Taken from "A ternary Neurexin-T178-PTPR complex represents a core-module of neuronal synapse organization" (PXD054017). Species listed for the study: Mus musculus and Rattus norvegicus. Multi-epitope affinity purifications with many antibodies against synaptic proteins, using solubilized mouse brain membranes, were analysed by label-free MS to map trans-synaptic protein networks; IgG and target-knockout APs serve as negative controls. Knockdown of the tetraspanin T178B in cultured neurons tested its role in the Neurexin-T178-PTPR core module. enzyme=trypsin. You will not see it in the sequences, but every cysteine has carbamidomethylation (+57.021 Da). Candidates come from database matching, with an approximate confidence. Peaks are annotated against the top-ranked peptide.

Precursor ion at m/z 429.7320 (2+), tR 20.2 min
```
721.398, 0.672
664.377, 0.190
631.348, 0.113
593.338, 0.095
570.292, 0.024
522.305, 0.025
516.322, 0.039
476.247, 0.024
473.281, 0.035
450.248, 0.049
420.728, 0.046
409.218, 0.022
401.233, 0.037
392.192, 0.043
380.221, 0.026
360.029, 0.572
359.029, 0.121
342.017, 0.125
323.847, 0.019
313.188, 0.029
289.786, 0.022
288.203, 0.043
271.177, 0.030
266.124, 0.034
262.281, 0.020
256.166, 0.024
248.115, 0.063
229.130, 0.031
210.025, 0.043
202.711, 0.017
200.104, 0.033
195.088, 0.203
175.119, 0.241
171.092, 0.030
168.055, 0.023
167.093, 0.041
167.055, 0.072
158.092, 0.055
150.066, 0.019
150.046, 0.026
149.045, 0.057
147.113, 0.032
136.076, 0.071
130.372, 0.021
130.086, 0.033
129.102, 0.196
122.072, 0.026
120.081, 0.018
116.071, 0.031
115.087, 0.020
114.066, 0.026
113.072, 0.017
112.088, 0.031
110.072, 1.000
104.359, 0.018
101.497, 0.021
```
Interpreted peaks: 175.12 y1 +R | 409.22 y3 +YA | 522.31 y4 +L | 593.34 y5 +A | 664.38 y6 +A | 721.40 y7 +G | 195.09 b2 +HG | 266.12 b3 +A | 450.25 b5 +AL | 158.09 y1-NH3 | 229.13 y2-NH3 | 392.19 y3-NH3 | 248.12 b3-H2O | 167.09 a2 | 420.73 parent-H2O++ | 200.10 GAA internal | 256.17 AAL internal | 313.19 GAAL internal | 110.07 imm. H | 112.09 imm. R-NH3 | 136.08 imm. Y
Proposed peptides: {"HGAALYAR": "99%"}
Modifications: none; Theoretical neutral mass: 857.4508 Da; Precursor mass error: -1.6 ppm; Intensity explained: 60%; Backbone bonds with an ion: 6 of 7; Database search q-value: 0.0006; Neutral mass: 857.449 Da